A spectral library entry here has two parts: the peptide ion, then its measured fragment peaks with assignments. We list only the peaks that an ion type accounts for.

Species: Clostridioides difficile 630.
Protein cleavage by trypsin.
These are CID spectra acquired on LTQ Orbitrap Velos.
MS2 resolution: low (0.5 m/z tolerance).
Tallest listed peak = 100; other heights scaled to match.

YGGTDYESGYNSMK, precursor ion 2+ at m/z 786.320
361.1 [8] = b4-H2O
365.1 [13] = y3
379.2 [5] = b4
458.2 [12] = y8++
462.3 [5] = y4-NH3
476.1 [18] = b5-H2O
479.2 [22] = y4
494.2 [36] = b5
495.2 [5] = b5 M+1
629.3 [6] = a6
642.3 [17] = y5
657.3 [16] = b6
667.5 [19] = y12-H2O++
676.3 [15] = y12++
699.3 [43] = y6
700.3 [14] = y6 M+1
705.0 [12] = y13++
758.4 [5] = a7
777.5 [68] = prec-H2O++
855.4 [8] = b8-H2O
873.3 [6] = b8
897.4 [9] = y8-H2O
912.4 [5] = b9-H2O
915.4 [100] = y8
916.4 [30] = y8 M+1
1060.4 [5] = y9-H2O
1061.5 [5] = y9-NH3
1075.5 [9] = b10-H2O
1076.5 [6] = b10-H2O M+1
1078.5 [89] = y9
1079.5 [40] = y9 M+1
1093.5 [10] = b10
1189.5 [5] = b11-H2O
1193.5 [49] = y10
1194.5 [28] = y10 M+1
1207.5 [8] = b11
1294.6 [13] = y11
1295.7 [7] = y11 M+1
1351.6 [9] = y12
1352.7 [7] = y12 M+1
1407.5 [5] = b13-H2O
1408.6 [13] = y13
1425.7 [6] = b13
Est. probability: 0.99

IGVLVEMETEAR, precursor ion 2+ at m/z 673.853
246.2 [5] = y2
270.2 [10] = b3
355.3 [6] = a4
375.3 [7] = y3
454.4 [8] = a5
476.3 [16] = y4
482.4 [20] = b5
588.9 [10] = y10++
605.4 [19] = y5
611.5 [14] = b6
664.7 [27] = prec-H2O++
736.4 [39] = y6
737.5 [4] = y6 M+1
742.6 [9] = b7
847.5 [8] = y7-H2O
865.5 [100] = y7
866.5 [8] = y7 M+1
871.7 [14] = b8
954.7 [8] = b9-H2O
964.6 [60] = y8
965.5 [4] = y8 M+1
972.7 [4] = b9
1077.6 [24] = y9
1101.7 [6] = b10
Est. probability: 0.99

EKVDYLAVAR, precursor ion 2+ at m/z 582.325
240.2 [4] = b2-H2O
246.2 [2] = y2
339.2 [2] = b3-H2O
345.2 [2] = y3
357.3 [3] = b3
416.2 [7] = y4
417.3 [2] = y4 M+1
454.2 [5] = b4-H2O
472.4 [4] = b4
529.3 [7] = y5
573.3 [100] = prec-H2O++
617.4 [3] = b5-H2O
692.4 [7] = y6
693.5 [2] = y6 M+1
730.4 [3] = b6-H2O
748.4 [11] = b6
807.5 [12] = y7
900.6 [2] = b8-H2O
906.5 [17] = y8
907.5 [2] = y8 M+1
Est. probability: 0.99

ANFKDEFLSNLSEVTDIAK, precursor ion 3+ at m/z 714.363
446.3 [16] = y4
545.5 [5] = y10++
547.4 [24] = y5
583.8 [13] = b10++
589.1 [6] = y11++
640.5 [90] = b11++
646.4 [36] = y6
683.8 [24] = b12++
705.5 [7] = b6
739.5 [12] = b13-H2O++
748.6 [15] = b13++
775.5 [39] = y7
776.6 [7] = y7 M+1
798.1 [25] = b14++
848.5 [29] = b15++
852.6 [10] = b7
862.5 [100] = y8
863.6 [10] = y8 M+1
906.1 [8] = b16++
962.7 [31] = b17++
965.6 [18] = b8
975.7 [5] = y9
998.2 [22] = b18++
1089.7 [7] = y10
1166.8 [5] = b10
1176.8 [6] = y11
Est. probability: 0.99

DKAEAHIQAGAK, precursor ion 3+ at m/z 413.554
226.1 [11] = b2-H2O
326.8 [13] = b6++
346.3 [5] = y4
362.8 [11] = y7++
375.3 [65] = y11+++
398.4 [39] = y8++
407.7 [15] = prec-H2O+++
444.3 [6] = b4
462.9 [8] = y9++
474.3 [13] = y5
498.4 [100] = y10++
546.6 [10] = b11++
587.4 [13] = y6
652.3 [6] = b6
Est. probability: 0.99